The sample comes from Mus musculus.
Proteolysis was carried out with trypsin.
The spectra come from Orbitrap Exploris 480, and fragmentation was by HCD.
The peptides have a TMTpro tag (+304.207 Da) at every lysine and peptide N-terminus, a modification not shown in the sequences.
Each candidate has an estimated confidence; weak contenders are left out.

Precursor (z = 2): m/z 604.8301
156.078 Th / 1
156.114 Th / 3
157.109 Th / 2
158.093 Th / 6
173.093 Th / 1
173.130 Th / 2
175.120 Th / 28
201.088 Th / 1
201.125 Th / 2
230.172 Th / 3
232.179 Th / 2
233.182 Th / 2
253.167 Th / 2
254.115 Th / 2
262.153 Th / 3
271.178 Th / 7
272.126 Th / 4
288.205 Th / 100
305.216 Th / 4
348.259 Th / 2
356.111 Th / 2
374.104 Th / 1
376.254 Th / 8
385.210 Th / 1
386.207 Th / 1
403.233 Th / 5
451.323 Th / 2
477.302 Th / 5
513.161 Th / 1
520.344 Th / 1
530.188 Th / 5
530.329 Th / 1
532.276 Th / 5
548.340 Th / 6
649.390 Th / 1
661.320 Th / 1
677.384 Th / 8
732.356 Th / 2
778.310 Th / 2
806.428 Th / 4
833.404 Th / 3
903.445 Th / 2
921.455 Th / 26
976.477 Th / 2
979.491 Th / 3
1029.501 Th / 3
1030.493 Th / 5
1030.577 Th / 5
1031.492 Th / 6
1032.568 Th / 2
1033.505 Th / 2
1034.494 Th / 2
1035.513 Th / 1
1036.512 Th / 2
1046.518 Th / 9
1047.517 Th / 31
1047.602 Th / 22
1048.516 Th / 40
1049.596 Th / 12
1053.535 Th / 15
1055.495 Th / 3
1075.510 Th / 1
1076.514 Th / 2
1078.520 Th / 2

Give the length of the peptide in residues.
Peptide length = 8 residues.

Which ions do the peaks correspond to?
157.109 [y1-H2O]; 158.093 [y1-NH3]; 173.093 [int. TA]; 175.120 [y1]; 201.088 [int. AE]; 271.178 [y2-NH3]; 288.205 [y2]; 305.216 [tag ion]; 348.259 [a1]; 376.254 [b1]; 386.207 [y3-NH3]; 403.233 [y3]; 477.302 [b2]; 520.344 [a3]; 530.329 [b3-H2O]; 532.276 [y4]; 548.340 [b3]; 649.390 [a4]; 661.320 [y5]; 677.384 [b4]; 732.356 [y6]; 806.428 [b5]; 833.404 [y7]; 903.445 [b6-H2O]; 921.455 [b6]

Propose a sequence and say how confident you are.
1. ATAEEDLR	0.99